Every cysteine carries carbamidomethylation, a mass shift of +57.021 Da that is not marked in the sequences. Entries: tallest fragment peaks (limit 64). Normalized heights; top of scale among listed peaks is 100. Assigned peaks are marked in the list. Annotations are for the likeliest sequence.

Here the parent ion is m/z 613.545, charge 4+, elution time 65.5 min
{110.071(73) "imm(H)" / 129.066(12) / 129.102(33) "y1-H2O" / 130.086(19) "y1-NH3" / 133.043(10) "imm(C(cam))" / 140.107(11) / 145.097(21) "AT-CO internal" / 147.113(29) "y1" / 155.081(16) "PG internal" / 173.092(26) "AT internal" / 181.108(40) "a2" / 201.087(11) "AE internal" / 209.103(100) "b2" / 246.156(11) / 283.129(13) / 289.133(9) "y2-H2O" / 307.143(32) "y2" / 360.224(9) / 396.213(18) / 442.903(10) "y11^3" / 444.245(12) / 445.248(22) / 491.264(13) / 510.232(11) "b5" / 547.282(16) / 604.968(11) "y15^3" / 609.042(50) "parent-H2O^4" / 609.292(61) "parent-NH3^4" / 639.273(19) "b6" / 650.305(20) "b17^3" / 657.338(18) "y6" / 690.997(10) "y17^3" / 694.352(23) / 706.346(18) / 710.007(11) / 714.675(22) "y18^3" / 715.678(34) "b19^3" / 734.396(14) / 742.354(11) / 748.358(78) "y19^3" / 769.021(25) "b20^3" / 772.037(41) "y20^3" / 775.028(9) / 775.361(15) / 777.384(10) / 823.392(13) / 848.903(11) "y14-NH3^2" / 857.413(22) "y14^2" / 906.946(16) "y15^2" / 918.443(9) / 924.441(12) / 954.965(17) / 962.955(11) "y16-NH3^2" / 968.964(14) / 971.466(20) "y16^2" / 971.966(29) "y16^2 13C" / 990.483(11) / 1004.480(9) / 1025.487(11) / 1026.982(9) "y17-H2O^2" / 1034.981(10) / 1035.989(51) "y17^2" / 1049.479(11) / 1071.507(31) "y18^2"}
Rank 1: HATAEEVEEEERDRIPGPVCK [99%]
PTMs: only the fixed ones
Intensity explained: 74%
Cleavages seen: 12 of 20
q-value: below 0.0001
Observed mass: 2450.151 Da
Residues whose order the peaks leave open: E11-I15, P16-G17, P18-V19

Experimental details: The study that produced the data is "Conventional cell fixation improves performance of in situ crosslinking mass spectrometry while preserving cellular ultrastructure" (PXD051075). Species listed for the study: Escherichia coli and Homo sapiens. Conditions of this sample: strain: A549; material: cells; treatment: 4% formaldehyde fixation; dose: 1 mM labeling reagent; time: 30 min labeling; medium: Ham's F-12K with 10% FBS. Protease: trypsin. The spectra come from Orbitrap Eclipse, and fragmentation was by HCD.